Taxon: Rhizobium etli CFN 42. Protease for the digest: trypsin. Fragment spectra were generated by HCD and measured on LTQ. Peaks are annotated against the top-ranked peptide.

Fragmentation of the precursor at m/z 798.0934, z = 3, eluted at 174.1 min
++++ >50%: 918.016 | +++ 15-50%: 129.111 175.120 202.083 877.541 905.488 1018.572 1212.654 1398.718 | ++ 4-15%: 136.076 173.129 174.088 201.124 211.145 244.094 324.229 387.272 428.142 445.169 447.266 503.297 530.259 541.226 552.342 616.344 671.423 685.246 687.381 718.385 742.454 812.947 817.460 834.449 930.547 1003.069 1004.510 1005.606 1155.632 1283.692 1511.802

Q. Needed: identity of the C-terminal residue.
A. Arginine, symbol R.

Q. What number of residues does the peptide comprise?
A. A total of 24 residues.

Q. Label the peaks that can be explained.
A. 175.120 = y1 +R | 387.272 = y3 +VL | 616.344 = y6 +GGD | 687.381 = y7 +A | 834.449 = y8 +F | 905.488 = y9 +A | 1018.572 = y10 +L | 1155.632 = y11 +H | 1212.654 = y12 +G | 1283.692 = y13 +A | 1398.718 = y14 +D | 1511.802 = y15 +L | 812.947 = y16(2+) +L | 918.016 = y18(2+) +PL | 1003.069 = y20(2+) +GI | 202.083 = b2 +NS | 445.169 = b5 +GEG | 428.142 = b5-NH3 | 541.226 = b6-NH3 | 174.088 = a2 | 211.145 = int(IP) | 244.094 = int(GEG) | 324.229 = int(IPL) | 552.342 = int(PLLLD)

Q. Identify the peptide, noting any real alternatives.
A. NSGEGIPLLLDAGHLAFAGGDVLR
Probability: 99%